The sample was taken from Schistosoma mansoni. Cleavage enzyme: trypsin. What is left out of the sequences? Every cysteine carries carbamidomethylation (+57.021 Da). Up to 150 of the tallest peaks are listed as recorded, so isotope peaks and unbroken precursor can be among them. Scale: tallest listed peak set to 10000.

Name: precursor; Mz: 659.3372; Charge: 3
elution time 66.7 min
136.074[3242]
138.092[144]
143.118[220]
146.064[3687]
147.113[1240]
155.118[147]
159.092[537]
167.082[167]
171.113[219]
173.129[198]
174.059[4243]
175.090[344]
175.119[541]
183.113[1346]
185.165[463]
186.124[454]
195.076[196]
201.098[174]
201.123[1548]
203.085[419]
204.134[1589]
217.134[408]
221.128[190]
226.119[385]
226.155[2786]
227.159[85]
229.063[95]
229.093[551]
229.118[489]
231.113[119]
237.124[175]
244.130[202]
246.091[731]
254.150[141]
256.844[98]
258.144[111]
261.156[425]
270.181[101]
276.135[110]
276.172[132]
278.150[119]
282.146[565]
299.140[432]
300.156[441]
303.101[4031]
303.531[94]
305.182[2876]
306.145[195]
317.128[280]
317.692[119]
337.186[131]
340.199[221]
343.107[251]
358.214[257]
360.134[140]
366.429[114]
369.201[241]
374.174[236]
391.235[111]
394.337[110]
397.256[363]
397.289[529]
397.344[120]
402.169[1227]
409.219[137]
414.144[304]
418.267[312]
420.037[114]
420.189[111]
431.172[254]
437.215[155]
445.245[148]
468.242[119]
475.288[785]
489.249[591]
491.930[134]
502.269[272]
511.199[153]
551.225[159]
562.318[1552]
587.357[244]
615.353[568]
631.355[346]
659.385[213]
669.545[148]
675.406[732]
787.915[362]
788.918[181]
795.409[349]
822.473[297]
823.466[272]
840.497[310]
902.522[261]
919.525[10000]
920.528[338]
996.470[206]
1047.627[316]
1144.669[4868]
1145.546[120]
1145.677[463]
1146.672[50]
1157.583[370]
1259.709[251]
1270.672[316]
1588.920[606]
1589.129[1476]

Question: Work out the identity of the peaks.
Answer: 147.113 (y1+ +K), 204.134 (y2+ +G), 305.182 (y3+ +T), 418.267 (y4+ +I), 475.288 (y5+ +G), 562.318 (y6+ +S), 675.406 (y7+ +L), 822.473 (y8+ +F), 919.525 (y9+ +P), 1047.627 (y10+ +K), 1144.669 (y11+ +P), 787.915 (y15++), 174.059 (b1+ +(+42.01)-M), 303.101 (b2+ +E), 402.169 (b3+ +V), 186.124 (y2-H2O+), 201.123 (y4-NH3++), 146.064 (a1+), 374.174 (a3+), 143.118 (int(VA-CO)), 171.113 (int(VA)), 175.090 (int(AM-CO)), 201.098 (int(NN-CO)), 203.085 (int(AM)), 226.155 (int(PK)), 229.093 (int(NN)), 229.118 (int(EV)), 246.091 (int(MN)), 258.144 (int(LSG)), 282.146 (int(EVA-H2O)), 300.156 (int(EVA)), 317.128 (int(AMN)), 340.199 (int(NPK)), 358.214 (int(PFL)), 360.134 (int(MNN)), 431.172 (int(AMNN)), 445.245 (int(PFLS)), 502.269 (int(PFLSG)), 615.353 (int(PFLSGI)), 227.159 (int(PK) 13C), 920.528 (y9+ 13C), 1145.677 (y11+ 13C), 1146.672 (y11+ 13C2)

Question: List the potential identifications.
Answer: (+42.01)-MEVAMNNPKPFLSGITGK
Estimated confidence: 99%

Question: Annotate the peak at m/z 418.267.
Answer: That's y4+ at m/z 418.267, in other words the last 4 residues (ITGK), charge 1+.

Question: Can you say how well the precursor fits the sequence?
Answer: The calculated value is m/z 659.3375, and the resulting error is -0.5 ppm.